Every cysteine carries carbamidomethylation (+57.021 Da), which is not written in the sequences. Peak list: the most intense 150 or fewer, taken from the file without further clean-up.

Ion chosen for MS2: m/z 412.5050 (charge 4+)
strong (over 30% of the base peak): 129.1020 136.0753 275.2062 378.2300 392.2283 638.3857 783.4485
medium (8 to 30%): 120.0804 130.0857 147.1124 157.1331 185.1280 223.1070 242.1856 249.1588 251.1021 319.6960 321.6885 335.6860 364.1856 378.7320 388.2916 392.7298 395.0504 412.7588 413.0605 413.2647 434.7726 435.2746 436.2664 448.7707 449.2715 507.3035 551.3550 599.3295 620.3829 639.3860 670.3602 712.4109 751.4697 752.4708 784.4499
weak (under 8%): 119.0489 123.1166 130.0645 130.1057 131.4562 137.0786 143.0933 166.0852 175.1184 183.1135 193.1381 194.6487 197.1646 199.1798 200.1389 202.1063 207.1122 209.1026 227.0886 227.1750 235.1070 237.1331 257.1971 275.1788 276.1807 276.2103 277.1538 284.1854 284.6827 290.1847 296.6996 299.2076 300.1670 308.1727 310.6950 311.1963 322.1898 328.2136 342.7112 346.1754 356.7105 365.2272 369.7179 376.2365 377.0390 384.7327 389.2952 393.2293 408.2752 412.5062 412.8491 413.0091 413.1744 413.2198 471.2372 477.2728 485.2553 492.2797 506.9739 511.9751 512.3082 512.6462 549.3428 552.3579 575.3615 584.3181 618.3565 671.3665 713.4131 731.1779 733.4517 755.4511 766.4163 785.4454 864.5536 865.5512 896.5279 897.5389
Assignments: 129.1020 -> y1-H2O | 136.0753 -> Imm-Y | 638.3857 -> y5 | 392.2283 -> b7 2+ | 783.4485 -> b7 | 275.2062 -> y2 | 751.4697 -> y6 | 157.1331 -> a2 | 448.7707 -> b8 2+ | 551.3550 -> y4 | 639.3860 -> y5 isotope | 388.2916 -> y3 | 185.1280 -> b2 | 242.1856 -> int. LK | 147.1124 -> y1 | 784.4499 -> b7 isotope | 392.7298 -> b7 2+ isotope | 251.1021 -> int. SY | 752.4708 -> y6 isotope | 130.0857 -> y1-NH3 | 449.2715 -> b8 2+ isotope | 436.2664 -> int. AKVH | 223.1070 -> int. SY-CO | 364.1856 -> int. ISY | 319.6960 -> y5 2+ | 249.1588 -> int. YI-CO | 620.3829 -> b6 | 552.3579 -> y4 isotope | 237.1331 -> int. VH | 310.6950 -> b6 2+ | 207.1122 -> int. AY-CO | 896.5279 -> b8 | 194.6487 -> y3 2+ | 471.2372 -> int. VHAY | 235.1070 -> int. AY | 864.5536 -> y7 | 412.5062 -> precursor 4+ | 137.0786 -> Imm-Y isotope | 376.2365 -> y6 2+ | 257.1971 -> y2-H2O | 277.1538 -> int. YI | 346.1754 -> int. ISY-H2O | 130.1057 -> y1-H2O isotope | 275.1788 -> b5 2+ | 365.2272 -> int. KVH | 209.1026 -> int. HA | 511.9751 -> y13 3+ | 492.2797 -> int. SYLK | 618.3565 -> y10 2+ | 865.5512 -> y7 isotope | 897.5389 -> b8 isotope | 311.1963 -> b6 2+ isotope | 549.3428 -> b5 | 389.2952 -> y3 isotope | 393.2293 -> b7 2+ 2nd isotope | 199.1798 -> int. II-CO | 276.2103 -> y2 isotope | 200.1389 -> int. AK | 227.1750 -> int. II | 299.2076 -> int. AKV | 308.1727 -> int. VHA | 733.4517 -> y6-H2O | 477.2728 -> int. YIIS | 755.4511 -> a7 | 766.4163 -> b7-NH3
Best match: LAKVHAYIISYLKK, probability 99%
Calculated mass: 1645.9919 Da | Precursor error: -0.6 ppm | Share of listed intensity explained: 70% | Bond coverage: 12 of 13 | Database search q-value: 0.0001 | Source protein: EH domain-containing protein 4 (Ehd4, Q9EQP2) | Observed mass: 1645.991 Da | Order not fixed by the main ion series: K3-V4

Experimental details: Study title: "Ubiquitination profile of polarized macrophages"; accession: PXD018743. The sample was prepared from Mus musculus. Sample details: material: macrophages; treatment: interleukin-4; extract: K-ε-GG ubiquitin remnant peptide enrichment. The enzyme used for digestion was trypsin. Instrument: Q Exactive (fragmentation by HCD).